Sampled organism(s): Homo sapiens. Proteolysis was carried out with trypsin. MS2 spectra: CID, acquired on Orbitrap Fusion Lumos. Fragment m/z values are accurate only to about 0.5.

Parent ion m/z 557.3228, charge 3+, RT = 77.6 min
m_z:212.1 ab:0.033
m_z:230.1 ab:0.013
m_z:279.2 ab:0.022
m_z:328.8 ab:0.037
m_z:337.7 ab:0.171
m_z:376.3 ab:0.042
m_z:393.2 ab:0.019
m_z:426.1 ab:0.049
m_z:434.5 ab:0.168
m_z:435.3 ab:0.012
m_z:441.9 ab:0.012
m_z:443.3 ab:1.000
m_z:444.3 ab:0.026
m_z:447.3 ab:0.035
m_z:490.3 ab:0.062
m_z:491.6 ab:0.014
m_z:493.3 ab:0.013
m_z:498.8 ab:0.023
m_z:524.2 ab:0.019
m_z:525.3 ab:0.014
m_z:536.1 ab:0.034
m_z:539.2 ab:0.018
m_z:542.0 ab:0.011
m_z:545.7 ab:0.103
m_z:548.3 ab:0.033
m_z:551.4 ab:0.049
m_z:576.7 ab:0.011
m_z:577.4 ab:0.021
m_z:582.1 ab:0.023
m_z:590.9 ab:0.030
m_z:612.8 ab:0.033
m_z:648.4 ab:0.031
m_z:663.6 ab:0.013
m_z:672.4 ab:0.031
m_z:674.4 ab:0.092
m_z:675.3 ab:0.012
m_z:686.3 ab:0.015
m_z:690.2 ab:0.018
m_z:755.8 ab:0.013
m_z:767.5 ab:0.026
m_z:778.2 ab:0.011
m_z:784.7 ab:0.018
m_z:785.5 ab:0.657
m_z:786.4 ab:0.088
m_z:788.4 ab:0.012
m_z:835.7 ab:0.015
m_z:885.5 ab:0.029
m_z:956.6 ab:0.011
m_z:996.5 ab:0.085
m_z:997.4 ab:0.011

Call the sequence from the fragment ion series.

The uncharged mass of the precursor at m/z 557.3228 (3+) is 1668.947 Da.

Starting from water plus a proton (19.018), the y series reads from the C-terminus:
y1 376.3: +357.3 = K(+229.16)
y2 490.3: +114.0 = N
y3 577.4: +87.1 = S
y4 674.4: +97.0 = P
y5 788.4: +114.0 = N
y6 885.5: +97.1 = P
The last y ion falls 784.5 short of MH+, which corresponds to an open gap

The b series is read from the N-terminus and starts from a proton (1.007):
b? 672.4: +671.4 = an open gap
b? 785.5: +113.1 = L/I
b? 996.5: +211.0 = a gap consistent with N + P

Putting the steps together: {671.4}LPNPSNK[+229.1629]. This is not a full sequence. I and L are not distinguished.

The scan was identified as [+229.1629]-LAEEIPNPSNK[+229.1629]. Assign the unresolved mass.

671.4 Da is [+229.1629]-LAEE, whose residues add up to 671.369.
Peptide mass: 1668.945 Da (calculated).

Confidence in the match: 0.99
Fragment matches: y1 (376.3); y2 (490.3); y3 (577.4); y4 (674.4); y4^2+ (337.7); y5 (788.4); y6 (885.5); y6^2+ (443.3); b4 (672.4); b5 (785.5); b7 (996.5); b7^2+ (498.8); b9^2+ (590.9); b5-18 (767.5); y6-18^2+ or y6-17^2+ (434.5); precursor-18^3+ (551.4); y4 13C (675.3); b5 13C (786.4); b7 13C (997.4)